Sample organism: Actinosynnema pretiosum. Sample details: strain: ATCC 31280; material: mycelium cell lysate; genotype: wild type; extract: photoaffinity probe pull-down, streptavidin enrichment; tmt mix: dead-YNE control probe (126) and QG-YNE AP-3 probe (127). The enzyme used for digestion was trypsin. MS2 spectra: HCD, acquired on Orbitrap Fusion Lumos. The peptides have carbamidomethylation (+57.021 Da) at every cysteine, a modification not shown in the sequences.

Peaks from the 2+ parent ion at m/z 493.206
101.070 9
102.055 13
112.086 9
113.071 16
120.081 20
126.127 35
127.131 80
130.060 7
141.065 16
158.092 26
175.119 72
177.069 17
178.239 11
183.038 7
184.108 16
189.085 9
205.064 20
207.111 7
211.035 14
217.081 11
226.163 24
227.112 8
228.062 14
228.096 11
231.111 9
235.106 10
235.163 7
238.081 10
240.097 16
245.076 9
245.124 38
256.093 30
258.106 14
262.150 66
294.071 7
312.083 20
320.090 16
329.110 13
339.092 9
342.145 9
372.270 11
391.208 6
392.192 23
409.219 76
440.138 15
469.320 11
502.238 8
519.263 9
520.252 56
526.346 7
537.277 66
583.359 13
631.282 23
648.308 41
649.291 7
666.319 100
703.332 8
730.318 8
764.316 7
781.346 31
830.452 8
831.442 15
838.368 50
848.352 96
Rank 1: M[Oxidation]GDEQFSR (99%)
PTMs: oxidation on M1; Theoretical neutral mass: 984.3971 Da; Bond coverage: 7 of 7; Organism: Actinosynnema pretiosum
Peak annotations:
y5	666.319
y3	409.219
y1	175.119
y2	262.150
y4	537.277
y4-NH3	520.252
y7	838.368
y5-H2O	648.308
y2-NH3	245.124
y6	781.346
b3-CH4SO	256.093
y1-NH3	158.092
y3-NH3	392.192
b2	205.064
Imm-F	120.081
a2	177.069
b3	320.090
EQ-H2O internal	240.097
b2-CH4SO	141.065
EQ internal	258.106
Imm-E	102.055
DE-CO internal	217.081
FS internal	235.106
DE internal	245.076
Imm-Q	101.070
Imm-R-NH3	112.086
y4-H2O	519.263
y6-NH3	764.316
FS-CO internal	207.111
y5-NH3	649.291
y3-H2O	391.208